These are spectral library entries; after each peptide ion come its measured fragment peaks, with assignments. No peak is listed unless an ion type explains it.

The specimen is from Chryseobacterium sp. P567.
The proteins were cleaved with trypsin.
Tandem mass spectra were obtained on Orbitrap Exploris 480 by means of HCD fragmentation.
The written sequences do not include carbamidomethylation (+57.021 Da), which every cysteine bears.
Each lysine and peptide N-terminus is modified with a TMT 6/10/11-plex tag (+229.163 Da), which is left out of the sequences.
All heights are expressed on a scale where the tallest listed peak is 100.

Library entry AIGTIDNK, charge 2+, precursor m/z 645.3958
230.170 100 whole tag
272.161 1 int IGT
273.212 23 a(1)
301.207 67 b(1)
376.276 18 y(1)
386.296 14 a(2)
414.291 37 b(2)
471.313 15 b(3)
473.291 5 y(2)-NH3
490.318 80 y(2)
544.366 5 a(4)
554.348 3 b(4)-H2O
572.360 25 b(4)
588.320 2 y(3)-NH3
605.346 24 y(3)
636.390 14 parent-H2O^2
657.448 5 a(5)
667.432 3 b(5)-H2O
685.444 12 b(5)
718.430 12 y(4)
782.461 2 b(6)-H2O
800.470 54 b(6)
819.477 9 y(5)
858.485 3 y(6)-H2O
859.474 1 y(6)-NH3
876.497 47 y(6)
914.515 9 b(7)
971.571 2 y(7)-H2O
972.559 1 y(7)-NH3
989.582 28 y(7)
Assignment confidence: confident

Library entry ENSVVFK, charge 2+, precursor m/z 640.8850
120.081 5 immonium F
230.170 100 whole tag
331.218 15 a(1)
359.213 29 b(1)
376.275 52 y(1)
445.259 5 a(2)
473.255 15 b(2)
523.344 44 y(2)
532.292 10 a(3)
560.287 32 b(3)
622.412 42 y(3)
631.360 18 a(4)
631.878 14 parent-H2O^2
632.371 28 parent-NH3^2
659.355 51 b(4)
721.481 15 y(4)
730.430 4 a(5)
758.423 54 b(5)
808.512 17 y(5)
877.497 4 a(6)
905.492 19 b(6)
922.561 23 y(6)
Assignment confidence: confident

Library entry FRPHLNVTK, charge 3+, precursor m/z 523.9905
110.071 83 immonium H
112.087 8 immonium R-NH3
120.081 12 immonium F
230.170 100 whole tag
267.173 11 b(2)^2
375.716 78 b(4)-NH3^2
376.276 45 y(1)
377.239 9 b(1)
384.229 24 b(4)^2
432.258 16 b(5)-NH3^2
440.772 11 b(5)^2
477.323 81 y(2)
489.279 48 b(6)-NH3^2
497.792 48 b(6)^2
516.312 32 b(2)-NH3
518.317 51 parent-NH3^3
518.651 62 parent-NH3^3 iso1
538.814 6 b(7)-NH3^2
547.327 12 b(7)^2
576.393 37 y(3)
588.848 9 b(8)-H2O^2
597.854 9 b(8)^2
598.351 10 b(8)^2 iso1
613.366 42 b(3)-NH3
673.404 10 y(4)-NH3
690.435 63 y(4)
739.458 6 a(4)
750.424 34 b(4)-NH3
767.452 14 b(4)
803.518 27 y(5)
977.548 6 b(6)-NH3
994.571 10 b(6)
1037.626 10 y(7)
Assignment confidence: confident

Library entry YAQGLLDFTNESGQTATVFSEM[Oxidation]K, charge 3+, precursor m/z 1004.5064
120.081 44 immonium F
145.061 3 int SG
145.097 3 int TA-CO
173.092 4 int TA
173.129 3 int TV-CO
186.087 7 int QG
201.123 4 int TV
212.103 8 int QT-H2O
216.098 10 int TN
226.082 6 int NE-H2O
229.118 6 int LD
230.113 5 int QT
230.170 24 whole tag
235.108 7 int FS
244.093 15 int NE
256.129 7 int TAT-H2O
263.103 3 int DF
269.124 7 int GQT-H2O
273.119 6 int SGQ
274.140 3 int TAT
287.134 5 int GQT
313.114 3 int NES-H2O
331.125 4 int NES
345.138 7 int TNE
346.140 9 int DFT-H2O
364.149 3 int DFT
374.167 4 int SGQT
376.276 26 y(1)
393.234 14 b(1)
443.731 5 y(5)^2
459.313 21 y(2)-CH4SO
464.270 18 b(2)
492.209 3 int FTNE
523.311 19 y(2)
564.334 4 a(3)
588.356 13 y(3)-CH4SO
592.329 29 b(3)
649.350 36 b(4)
652.353 15 y(3)
675.387 38 y(4)-CH4SO
734.439 13 a(5)
739.385 40 y(4)
762.434 74 b(5)
822.454 70 y(5)-CH4SO
847.522 4 a(6)
868.439 4 y(5)-H2O
875.517 60 b(6)
886.452 69 y(5)
921.523 20 y(6)-CH4SO
985.521 17 y(6)
990.544 100 b(7)
1022.570 30 y(7)-CH4SO
1086.569 24 y(7)
1093.609 21 y(8)-CH4SO
1109.617 6 a(8)
1137.613 38 b(8)
1157.605 16 y(8)
1194.654 20 y(9)-CH4SO
1210.669 3 a(9)
1220.650 5 b(9)-H2O
1238.661 28 b(9)
1258.653 12 y(9)
1352.702 14 b(10)
1379.739 4 y(11)-CH4SO
1453.758 3 a(11)
1466.763 4 y(12)-CH4SO
1481.746 17 b(11)
1530.764 4 y(12)
1551.756 4 b(12)-NH3
1568.780 9 b(12)
1608.780 3 b(13)-NH3
1625.794 6 b(13)
Assignment confidence: confident